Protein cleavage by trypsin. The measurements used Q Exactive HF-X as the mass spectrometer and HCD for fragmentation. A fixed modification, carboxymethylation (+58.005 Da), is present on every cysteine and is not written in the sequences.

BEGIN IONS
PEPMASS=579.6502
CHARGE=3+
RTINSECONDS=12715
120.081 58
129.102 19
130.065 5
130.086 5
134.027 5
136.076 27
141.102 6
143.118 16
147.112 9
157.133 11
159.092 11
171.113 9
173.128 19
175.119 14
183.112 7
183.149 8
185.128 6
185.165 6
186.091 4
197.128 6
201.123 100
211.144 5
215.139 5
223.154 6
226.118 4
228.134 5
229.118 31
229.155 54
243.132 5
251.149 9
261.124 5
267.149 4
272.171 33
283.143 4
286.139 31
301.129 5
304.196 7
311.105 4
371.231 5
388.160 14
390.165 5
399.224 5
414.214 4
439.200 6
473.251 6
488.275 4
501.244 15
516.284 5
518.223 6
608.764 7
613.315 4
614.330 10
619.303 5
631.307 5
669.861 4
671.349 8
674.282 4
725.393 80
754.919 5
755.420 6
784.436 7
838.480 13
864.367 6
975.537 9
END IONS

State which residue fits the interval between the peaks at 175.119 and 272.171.
The gap amounts to 97.052; the matching residue is proline (P) at residue mass 97.053.

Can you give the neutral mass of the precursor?
1735.929 Da = 3 × (m/z − 1.00728).

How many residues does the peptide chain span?
The peptide is 15 residues long.

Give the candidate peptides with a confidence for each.
DLGLLSYHIPQVEPR
Reliability: 0.99
Also possible: nothing close

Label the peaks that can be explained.
136.08,Y immonium
143.12,int LG-CO
171.11,int LG
175.12,y1
183.15,int IP-CO
201.12,a2
211.14,int IP
223.15,int HI-CO
226.12,int PQ
228.13,int QV
229.12,b2
251.15,int HI
272.17,y2
286.14,b3
301.13,int YH
371.23,a4
388.16,int SYH
399.22,b4
414.21,int YHI
488.28,y8 2+
501.24,int LSYH
613.32,y10 2+
669.86,y11 2+
725.39,y6
754.92,y13 2+
755.42,y13 2+ isotope
838.48,y7
975.54,y8

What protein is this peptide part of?
Small ribosomal subunit protein mS40 (MRPS18B, U3D9Z6, Callithrix jacchus), residues 159 to 173.

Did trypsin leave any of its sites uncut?
It has none.

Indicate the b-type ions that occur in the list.
b2, b3 and b4.